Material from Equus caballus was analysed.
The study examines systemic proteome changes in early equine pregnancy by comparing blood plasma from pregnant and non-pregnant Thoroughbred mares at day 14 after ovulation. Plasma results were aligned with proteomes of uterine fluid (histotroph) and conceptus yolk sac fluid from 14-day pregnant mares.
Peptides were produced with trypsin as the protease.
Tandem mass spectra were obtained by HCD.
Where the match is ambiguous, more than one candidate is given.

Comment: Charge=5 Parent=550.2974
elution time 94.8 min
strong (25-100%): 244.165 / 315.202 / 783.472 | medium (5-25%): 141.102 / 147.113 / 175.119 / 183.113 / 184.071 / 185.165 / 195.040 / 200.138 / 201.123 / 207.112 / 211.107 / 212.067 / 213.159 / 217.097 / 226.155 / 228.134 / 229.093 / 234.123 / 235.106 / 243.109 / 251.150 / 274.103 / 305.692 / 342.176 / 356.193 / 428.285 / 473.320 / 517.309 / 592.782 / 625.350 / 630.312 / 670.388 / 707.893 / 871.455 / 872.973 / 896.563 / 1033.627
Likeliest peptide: INNFSADIKDSKAYFHLLNQIAPK
Estimated probability: 99%
Alternative assignments: none
Modified residues: none
Chemical formula: C126H195N33O36
Monoisotopic mass: 2746.4442 Da
Precursor mass error: +2.3 ppm
Explained intensity: 69%
Bonds covered: 12 of 23
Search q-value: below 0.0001
Protein: Plastin-3 (PLS3, A0A3Q2ICA0)
Species: Equus caballus
Precursor neutral mass: 2746.451 Da
Residues the ladder does not order: I1-N2, F4-K9, D10-K12, A13-F15, N19-Q20
Explained peaks: y1 147.113, a2 200.138, internal-FS-CO 207.112, b2-NH3 211.107, internal-FS-H2O 217.097, y2-H2O 226.155, b2 228.134, internal-NN 229.093, internal-FS 235.106, internal-NQ 243.109, y2 244.165, internal-HL 251.150, internal-SAD 274.103, y3 315.202, b3 342.176, internal-LNQ 356.193, y4 428.285, y9^2 517.309, y6 670.388, y12^2 707.893, y7 783.472, y15^2 872.973, y8 896.563